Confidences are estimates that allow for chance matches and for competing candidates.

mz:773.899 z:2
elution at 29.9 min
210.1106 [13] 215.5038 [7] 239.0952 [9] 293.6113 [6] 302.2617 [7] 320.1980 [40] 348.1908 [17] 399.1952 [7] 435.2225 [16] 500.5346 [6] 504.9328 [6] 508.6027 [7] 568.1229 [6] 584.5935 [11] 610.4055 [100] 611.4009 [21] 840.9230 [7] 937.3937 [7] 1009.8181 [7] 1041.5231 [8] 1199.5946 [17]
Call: K(+72.02)FSAGGDSDPPLKR
Certainty: uncertain, 40%
Other contenders: none close
Precursor neutral mass: 1545.783 Da
Fragment ions:
610.4055,y5+
320.1980,a2+
348.1908,b2+
1199.5946,y12+
435.2225,b3+
1041.5231,y10+
937.3937,b9+

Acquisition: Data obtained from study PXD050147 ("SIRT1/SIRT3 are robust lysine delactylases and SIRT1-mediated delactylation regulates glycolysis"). Derived from Homo sapiens. Sample details: strain: HepG2; material: cells; health: hepatoblastoma; genotype: SIRT1 knockout; extract: lysine lactylation peptide enrichment (pan anti-Kla). Digestion of the proteins employed trypsin. Instrument: Q Exactive HF, HCD.